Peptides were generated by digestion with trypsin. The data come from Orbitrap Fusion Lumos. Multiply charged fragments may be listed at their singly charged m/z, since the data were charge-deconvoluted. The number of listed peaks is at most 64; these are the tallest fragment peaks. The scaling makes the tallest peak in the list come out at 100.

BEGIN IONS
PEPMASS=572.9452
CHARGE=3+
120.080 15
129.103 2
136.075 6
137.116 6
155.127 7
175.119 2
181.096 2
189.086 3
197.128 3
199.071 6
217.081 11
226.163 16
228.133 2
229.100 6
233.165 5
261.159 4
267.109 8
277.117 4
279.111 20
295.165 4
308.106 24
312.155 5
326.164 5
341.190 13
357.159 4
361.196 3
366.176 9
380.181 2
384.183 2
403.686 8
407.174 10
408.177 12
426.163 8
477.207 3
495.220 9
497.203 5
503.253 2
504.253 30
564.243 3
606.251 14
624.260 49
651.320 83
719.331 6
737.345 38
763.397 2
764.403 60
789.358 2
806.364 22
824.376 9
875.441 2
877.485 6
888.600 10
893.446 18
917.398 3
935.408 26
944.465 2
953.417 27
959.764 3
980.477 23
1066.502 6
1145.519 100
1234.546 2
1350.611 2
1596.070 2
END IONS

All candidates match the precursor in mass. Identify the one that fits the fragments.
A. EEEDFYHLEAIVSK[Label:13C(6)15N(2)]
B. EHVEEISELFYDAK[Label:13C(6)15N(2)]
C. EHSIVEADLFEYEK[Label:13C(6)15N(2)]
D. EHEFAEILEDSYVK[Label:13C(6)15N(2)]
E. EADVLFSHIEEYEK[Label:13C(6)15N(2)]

Choose B, EHVEEISELFYDAK[Label:13C(6)15N(2)].

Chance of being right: 98%
Peaks accounted for: 120.080 = imm(F), 136.075 = imm(Y), 137.116 = y1-H2O, 155.127 = y1, 189.086 = internal SE-CO, 199.071 = internal SE-H2O, 217.081 = internal SE, 226.163 = y2, 233.165 = internal LF-CO, 261.159 = internal LF, 267.109 = b2, 326.164 = y5²⁺, 341.190 = y3, 366.176 = b3, 403.686 = b7-H2O²⁺, 426.163 = internal FYD, 495.220 = b4, 497.203 = internal FYDA, 504.253 = y4, 606.251 = b5-H2O, 624.260 = b5, 651.320 = y5, 719.331 = b6-H2O, 737.345 = b6, 764.403 = y6, 806.364 = b7-H2O, 824.376 = b7, 875.441 = y7-H2O, 893.446 = y7, 935.408 = b8-H2O, 953.417 = b8, 980.477 = y8, 1066.502 = b9